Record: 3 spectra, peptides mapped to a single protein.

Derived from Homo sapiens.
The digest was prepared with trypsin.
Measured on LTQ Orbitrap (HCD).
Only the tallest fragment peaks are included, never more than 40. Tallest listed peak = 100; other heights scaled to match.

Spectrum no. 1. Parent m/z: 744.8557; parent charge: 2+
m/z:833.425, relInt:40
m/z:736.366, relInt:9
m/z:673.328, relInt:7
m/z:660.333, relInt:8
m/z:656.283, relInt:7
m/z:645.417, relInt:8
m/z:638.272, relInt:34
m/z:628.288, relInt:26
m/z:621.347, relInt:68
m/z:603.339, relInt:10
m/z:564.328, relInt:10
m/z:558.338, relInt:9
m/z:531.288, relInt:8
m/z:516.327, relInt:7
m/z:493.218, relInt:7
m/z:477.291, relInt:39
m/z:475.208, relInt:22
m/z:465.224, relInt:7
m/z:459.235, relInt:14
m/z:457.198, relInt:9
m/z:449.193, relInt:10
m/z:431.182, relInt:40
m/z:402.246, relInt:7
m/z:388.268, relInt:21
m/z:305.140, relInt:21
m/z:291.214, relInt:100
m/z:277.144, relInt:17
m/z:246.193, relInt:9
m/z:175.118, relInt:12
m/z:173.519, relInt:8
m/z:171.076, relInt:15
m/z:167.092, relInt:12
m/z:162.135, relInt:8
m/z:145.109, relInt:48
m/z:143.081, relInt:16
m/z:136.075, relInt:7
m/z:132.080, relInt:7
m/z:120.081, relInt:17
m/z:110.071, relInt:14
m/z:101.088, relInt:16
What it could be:
#1 [iTRAQ4plex]-C[Carbamidomethyl]TSYPDGSWK[iTRAQ4plex] (prob. 0.99)
Matched peaks:
m/z:833.425, relInt:40, ion:y6
m/z:736.366, relInt:9, ion:y5
m/z:673.328, relInt:7, ion:unassigned
m/z:660.333, relInt:8, ion:unassigned
m/z:656.283, relInt:7, ion:b4
m/z:645.417, relInt:8, ion:unassigned
m/z:638.272, relInt:34, ion:b4-H2O
m/z:628.288, relInt:26, ion:a4
m/z:621.347, relInt:68, ion:y4
m/z:603.339, relInt:10, ion:y4-H2O
m/z:564.328, relInt:10, ion:y3
m/z:558.338, relInt:9, ion:unassigned
m/z:531.288, relInt:8, ion:unassigned
m/z:516.327, relInt:7, ion:unassigned
m/z:493.218, relInt:7, ion:b3
m/z:477.291, relInt:39, ion:y2
m/z:475.208, relInt:22, ion:b3-H2O
m/z:465.224, relInt:7, ion:a3
m/z:459.235, relInt:14, ion:unassigned
m/z:457.198, relInt:9, ion:unassigned
m/z:449.193, relInt:10, ion:unassigned
m/z:431.182, relInt:40, ion:unassigned
m/z:402.246, relInt:7, ion:unassigned
m/z:388.268, relInt:21, ion:unassigned
m/z:305.140, relInt:21, ion:b1
m/z:291.214, relInt:100, ion:y1
m/z:277.144, relInt:17, ion:a1
m/z:246.193, relInt:9, ion:unassigned
m/z:175.118, relInt:12, ion:unassigned
m/z:173.519, relInt:8, ion:unassigned
m/z:171.076, relInt:15, ion:unassigned
m/z:167.092, relInt:12, ion:unassigned
m/z:162.135, relInt:8, ion:unassigned
m/z:145.109, relInt:48, ion:tag ion
m/z:143.081, relInt:16, ion:unassigned
m/z:136.075, relInt:7, ion:imm(Y)
m/z:132.080, relInt:7, ion:unassigned
m/z:120.081, relInt:17, ion:unassigned
m/z:110.071, relInt:14, ion:unassigned
m/z:101.088, relInt:16, ion:unassigned

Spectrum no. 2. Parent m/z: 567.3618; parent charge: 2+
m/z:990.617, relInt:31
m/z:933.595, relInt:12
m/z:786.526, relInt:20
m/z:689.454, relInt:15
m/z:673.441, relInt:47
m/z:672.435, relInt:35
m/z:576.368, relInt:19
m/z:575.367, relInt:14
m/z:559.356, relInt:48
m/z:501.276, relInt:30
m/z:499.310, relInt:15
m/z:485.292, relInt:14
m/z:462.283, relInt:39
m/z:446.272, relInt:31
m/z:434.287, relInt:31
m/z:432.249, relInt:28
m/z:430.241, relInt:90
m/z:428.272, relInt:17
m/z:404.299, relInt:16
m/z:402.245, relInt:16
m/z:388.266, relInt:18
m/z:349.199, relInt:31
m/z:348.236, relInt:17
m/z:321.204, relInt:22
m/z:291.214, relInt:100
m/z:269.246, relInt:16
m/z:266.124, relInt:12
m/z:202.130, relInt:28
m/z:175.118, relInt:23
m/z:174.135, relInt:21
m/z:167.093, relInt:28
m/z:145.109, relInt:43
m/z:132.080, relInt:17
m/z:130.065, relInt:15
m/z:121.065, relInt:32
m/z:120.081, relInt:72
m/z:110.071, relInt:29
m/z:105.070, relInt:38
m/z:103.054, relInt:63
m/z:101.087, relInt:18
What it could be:
#1 [iTRAQ4plex]-GFLLLASLR (prob. 0.99)
Matched peaks:
m/z:990.617, relInt:31, ion:unassigned
m/z:933.595, relInt:12, ion:unassigned
m/z:786.526, relInt:20, ion:unassigned
m/z:689.454, relInt:15, ion:unassigned
m/z:673.441, relInt:47, ion:unassigned
m/z:672.435, relInt:35, ion:y6
m/z:576.368, relInt:19, ion:unassigned
m/z:575.367, relInt:14, ion:b4
m/z:559.356, relInt:48, ion:y5
m/z:501.276, relInt:30, ion:unassigned
m/z:499.310, relInt:15, ion:unassigned
m/z:485.292, relInt:14, ion:unassigned
m/z:462.283, relInt:39, ion:b3
m/z:446.272, relInt:31, ion:y4
m/z:434.287, relInt:31, ion:a3
m/z:432.249, relInt:28, ion:unassigned
m/z:430.241, relInt:90, ion:unassigned
m/z:428.272, relInt:17, ion:unassigned
m/z:404.299, relInt:16, ion:unassigned
m/z:402.245, relInt:16, ion:unassigned
m/z:388.266, relInt:18, ion:unassigned
m/z:349.199, relInt:31, ion:b2
m/z:348.236, relInt:17, ion:unassigned
m/z:321.204, relInt:22, ion:a2
m/z:291.214, relInt:100, ion:unassigned
m/z:269.246, relInt:16, ion:unassigned
m/z:266.124, relInt:12, ion:unassigned
m/z:202.130, relInt:28, ion:b1
m/z:175.118, relInt:23, ion:y1
m/z:174.135, relInt:21, ion:a1
m/z:167.093, relInt:28, ion:unassigned
m/z:145.109, relInt:43, ion:tag ion
m/z:132.080, relInt:17, ion:unassigned
m/z:130.065, relInt:15, ion:unassigned
m/z:121.065, relInt:32, ion:unassigned
m/z:120.081, relInt:72, ion:imm(F)
m/z:110.071, relInt:29, ion:unassigned
m/z:105.070, relInt:38, ion:unassigned
m/z:103.054, relInt:63, ion:unassigned
m/z:101.087, relInt:18, ion:unassigned

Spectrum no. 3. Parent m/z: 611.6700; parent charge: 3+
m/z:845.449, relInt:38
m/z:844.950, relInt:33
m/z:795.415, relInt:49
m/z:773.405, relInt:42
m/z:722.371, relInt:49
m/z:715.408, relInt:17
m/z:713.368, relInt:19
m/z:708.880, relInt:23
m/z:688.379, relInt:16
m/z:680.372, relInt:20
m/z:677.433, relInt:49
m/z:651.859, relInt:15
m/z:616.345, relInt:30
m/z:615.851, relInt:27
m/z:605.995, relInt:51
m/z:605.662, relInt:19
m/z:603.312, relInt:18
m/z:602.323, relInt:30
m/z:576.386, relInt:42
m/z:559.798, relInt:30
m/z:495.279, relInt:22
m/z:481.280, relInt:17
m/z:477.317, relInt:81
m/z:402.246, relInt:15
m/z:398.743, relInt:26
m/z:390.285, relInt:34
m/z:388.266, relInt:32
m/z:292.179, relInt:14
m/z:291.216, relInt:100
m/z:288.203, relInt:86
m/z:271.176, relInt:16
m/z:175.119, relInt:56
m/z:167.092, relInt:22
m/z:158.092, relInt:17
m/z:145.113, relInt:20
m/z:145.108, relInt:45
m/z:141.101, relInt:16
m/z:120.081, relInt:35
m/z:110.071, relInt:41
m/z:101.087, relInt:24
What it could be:
#1 [iTRAQ4plex]-VTEENK[iTRAQ4plex]ELANELR (prob. 0.99)
Matched peaks:
m/z:845.449, relInt:38, ion:unassigned
m/z:844.950, relInt:33, ion:unassigned
m/z:795.415, relInt:49, ion:y12++
m/z:773.405, relInt:42, ion:b11++
m/z:722.371, relInt:49, ion:unassigned
m/z:715.408, relInt:17, ion:y6
m/z:713.368, relInt:19, ion:unassigned
m/z:708.880, relInt:23, ion:b10++
m/z:688.379, relInt:16, ion:unassigned
m/z:680.372, relInt:20, ion:y10++
m/z:677.433, relInt:49, ion:unassigned
m/z:651.859, relInt:15, ion:b9++
m/z:616.345, relInt:30, ion:b8++
m/z:615.851, relInt:27, ion:y9++
m/z:605.995, relInt:51, ion:p-NH3+++
m/z:605.662, relInt:19, ion:p-H2O+++
m/z:603.312, relInt:18, ion:b4
m/z:602.323, relInt:30, ion:y5
m/z:576.386, relInt:42, ion:unassigned
m/z:559.798, relInt:30, ion:b7++
m/z:495.279, relInt:22, ion:b6++
m/z:481.280, relInt:17, ion:unassigned
m/z:477.317, relInt:81, ion:unassigned
m/z:402.246, relInt:15, ion:internal-K[iTRAQ4plex]E
m/z:398.743, relInt:26, ion:unassigned
m/z:390.285, relInt:34, ion:unassigned
m/z:388.266, relInt:32, ion:unassigned
m/z:292.179, relInt:14, ion:unassigned
m/z:291.216, relInt:100, ion:unassigned
m/z:288.203, relInt:86, ion:y2
m/z:271.176, relInt:16, ion:y2-NH3
m/z:175.119, relInt:56, ion:y1
m/z:167.092, relInt:22, ion:unassigned
m/z:158.092, relInt:17, ion:y1-NH3
m/z:145.113, relInt:20, ion:unassigned
m/z:145.108, relInt:45, ion:tag ion
m/z:141.101, relInt:16, ion:unassigned
m/z:120.081, relInt:35, ion:unassigned
m/z:110.071, relInt:41, ion:unassigned
m/z:101.087, relInt:24, ion:unassigned

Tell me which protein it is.
Thrombospondin-1 (THBS1, P07996).

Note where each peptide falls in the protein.
GFLLLASLR (87-95), VTEENKELANELR (301-313), CTSYPDGSWK (562-571).

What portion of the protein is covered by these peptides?
Coverage by residue: 32 of 1170 (3%).